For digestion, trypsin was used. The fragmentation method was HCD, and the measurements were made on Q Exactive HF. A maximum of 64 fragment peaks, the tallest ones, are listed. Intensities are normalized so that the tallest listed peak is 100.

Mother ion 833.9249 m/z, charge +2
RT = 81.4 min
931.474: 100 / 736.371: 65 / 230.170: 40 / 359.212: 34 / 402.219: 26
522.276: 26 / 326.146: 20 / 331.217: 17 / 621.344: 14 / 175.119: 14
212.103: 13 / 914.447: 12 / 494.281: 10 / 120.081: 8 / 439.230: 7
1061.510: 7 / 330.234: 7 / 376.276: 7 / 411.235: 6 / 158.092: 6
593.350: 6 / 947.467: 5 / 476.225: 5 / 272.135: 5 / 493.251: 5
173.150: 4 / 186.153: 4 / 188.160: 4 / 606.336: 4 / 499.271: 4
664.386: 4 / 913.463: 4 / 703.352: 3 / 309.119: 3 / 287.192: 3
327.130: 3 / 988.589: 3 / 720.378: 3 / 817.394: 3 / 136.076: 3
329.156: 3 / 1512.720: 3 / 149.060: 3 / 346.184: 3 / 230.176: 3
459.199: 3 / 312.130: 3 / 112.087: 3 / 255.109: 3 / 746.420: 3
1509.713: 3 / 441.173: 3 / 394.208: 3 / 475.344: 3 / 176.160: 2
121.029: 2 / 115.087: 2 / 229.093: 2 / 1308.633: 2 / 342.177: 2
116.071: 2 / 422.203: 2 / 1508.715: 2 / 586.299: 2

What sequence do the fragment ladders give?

The 2+ precursor ion, m/z 833.9249, has neutral mass 1665.835 Da.

y ladder (C-terminus first), start = water + proton (19.018):
y1 175.119: +156.101 = R
y3 346.184: +171.065 = a gap that fits G + N (order open)
y4 493.251: +147.067 = F
y5 606.336: +113.085 = L/I
y6 720.378: +114.042 = N
y8 931.474: +211.096 = a gap that fits N + P (order open)
y(n) 1308.633: +377.159 = a stretch that the mass alone does not identify
From: last y ion; to: whole peptide (MH+); difference: 358.21 = E with the terminal +229.16

b series, read from the N-terminus, beginning at a proton (1.007):
b1 359.212: +358.205 = E with the terminal +229.16
b2 522.276: +163.064 = Y
b3 621.344: +99.068 = V
b4 736.371: +115.027 = D
b6 947.467: +211.096 = a gap that fits N + P (order open)
b7 1061.510: +114.043 = N

Reading, N- to C-terminus: [TMT6plex]-EYVD<gap 211.096>NLF<gap 171.065>R (unresolved stretches are given as masses). L stands for leucine or isoleucine, which have the same mass.

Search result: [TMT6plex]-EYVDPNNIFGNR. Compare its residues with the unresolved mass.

The gap of 211.096 is PN, calculated 211.096.
The gap of 171.065 is GN, calculated 171.064.
Calculated mass 1665.831 Da; observed 1665.835 Da.

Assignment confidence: confident, 99%
Fragment ions: y8 (931.474), b4 (736.371), whole tag (230.170), b1 (359.212), b2 (522.276), int. PNN (326.146), a1 (331.217), b3 (621.344), y1 (175.119), int. PN (212.103), y8-17 (914.447), a2 (494.281), imm. F (120.081), int. PNNI (439.230), b7 (1061.510), y1-17 (158.092), a3 (593.350), b6 (947.467), y4-17 (476.225), y2-17 (272.135), y4 (493.251), y5 (606.336), y6-17 (703.352), int. DPN (327.130), y6 (720.378), y7-17 (817.394), imm. Y (136.076), y3-17 (329.156), y3 (346.184), imm. R-17 (112.087), int. DPNN (441.173), int. NN (229.093), y11 (1308.633), int. NNI (342.177), int. PNNIF (586.299)